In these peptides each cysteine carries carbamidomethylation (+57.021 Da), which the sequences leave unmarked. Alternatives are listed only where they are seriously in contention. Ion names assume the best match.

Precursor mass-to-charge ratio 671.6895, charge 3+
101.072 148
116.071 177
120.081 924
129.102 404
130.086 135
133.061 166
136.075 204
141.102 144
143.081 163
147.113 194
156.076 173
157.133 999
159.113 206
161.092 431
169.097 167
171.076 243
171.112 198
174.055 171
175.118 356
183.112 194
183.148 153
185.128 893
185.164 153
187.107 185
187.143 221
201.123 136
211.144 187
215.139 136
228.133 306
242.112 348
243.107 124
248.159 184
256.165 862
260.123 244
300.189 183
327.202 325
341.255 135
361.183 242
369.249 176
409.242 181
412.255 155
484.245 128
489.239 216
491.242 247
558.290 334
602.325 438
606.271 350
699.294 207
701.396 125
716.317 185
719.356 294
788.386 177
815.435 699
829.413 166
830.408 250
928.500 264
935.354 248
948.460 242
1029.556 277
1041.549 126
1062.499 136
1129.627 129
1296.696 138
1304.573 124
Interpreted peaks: imm Q 101.07, y2-NH3 2+ 116.07, y1-H2O 129.10, y1-NH3 130.09, y1 147.11, a2 157.13, b2 185.13, int AGV 228.13, int GGQ 243.11, y2 248.16, b3 256.17, int GVIG 327.20, a4 341.26, b4 369.25, y4 491.24, y5 606.27, y6 719.36, y7-H2O 829.41, y8 948.46, y9 1062.50
Candidate: AIAIAGVIGGQNTQIDNETK, 0.99
Mods: none; Molecular formula: C85H145N25O31; Calculated monoisotopic mass: 2012.0538 Da; Intensity explained: 39%; Cleavages seen: 10 of 19; Residues whose order the peaks leave open: A1-I2, A5-Q11, T13-Q14, N17-E18

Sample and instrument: Proteins were subjected to digestion with trypsin. Tandem mass spectra were obtained on Q Exactive HF by means of HCD fragmentation.